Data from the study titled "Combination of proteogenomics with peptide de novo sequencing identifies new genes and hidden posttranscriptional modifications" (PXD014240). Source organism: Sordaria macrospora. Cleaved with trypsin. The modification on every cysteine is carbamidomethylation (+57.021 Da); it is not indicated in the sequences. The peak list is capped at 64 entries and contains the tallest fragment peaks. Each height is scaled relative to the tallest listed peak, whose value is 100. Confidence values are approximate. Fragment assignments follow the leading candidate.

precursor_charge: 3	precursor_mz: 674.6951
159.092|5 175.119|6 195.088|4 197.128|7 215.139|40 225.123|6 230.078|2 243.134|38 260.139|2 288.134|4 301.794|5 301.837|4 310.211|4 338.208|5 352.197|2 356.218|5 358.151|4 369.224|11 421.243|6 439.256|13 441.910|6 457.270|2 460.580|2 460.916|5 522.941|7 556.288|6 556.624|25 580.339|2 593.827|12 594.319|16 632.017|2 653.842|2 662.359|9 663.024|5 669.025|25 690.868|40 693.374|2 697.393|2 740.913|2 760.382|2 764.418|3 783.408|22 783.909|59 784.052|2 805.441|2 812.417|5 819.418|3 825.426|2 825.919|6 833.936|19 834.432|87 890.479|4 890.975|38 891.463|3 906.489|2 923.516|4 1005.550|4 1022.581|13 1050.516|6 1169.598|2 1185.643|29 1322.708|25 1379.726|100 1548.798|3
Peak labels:
159.092,Imm-W
175.119,y1
195.088,int(GH)
215.139,a2
225.123,b2-H2O
243.134,b2
260.139,int(TW-CO)
288.134,int(TW)
338.208,b3-H2O
352.197,y3-NH3
356.218,b3
358.151,int(GHY)
369.224,y3
439.256,b4-H2O
457.270,b4
556.288,y15+++
669.025,precursor-NH3+++
693.374,y6-NH3
764.418,y7-NH3
783.408,y14++
819.418,b7-H2O
825.426,y15-NH3++
833.936,y15++
890.479,y16++
906.489,y9-NH3
923.516,y9
1005.550,y10-NH3
1022.581,y10
1185.643,y11
1322.708,y12
1379.726,y13
1548.798,y14-NH3
Sequences that fit:
1. ELITWGHYVAAANARPPR	almost certain
Calculated mass: 2021.0595 Da
Matched intensity: 52%
Organism: Sordaria macrospora
Precursor neutral mass: 2021.063 Da
Order not fixed by the main ion series: E1-L2, A10-R15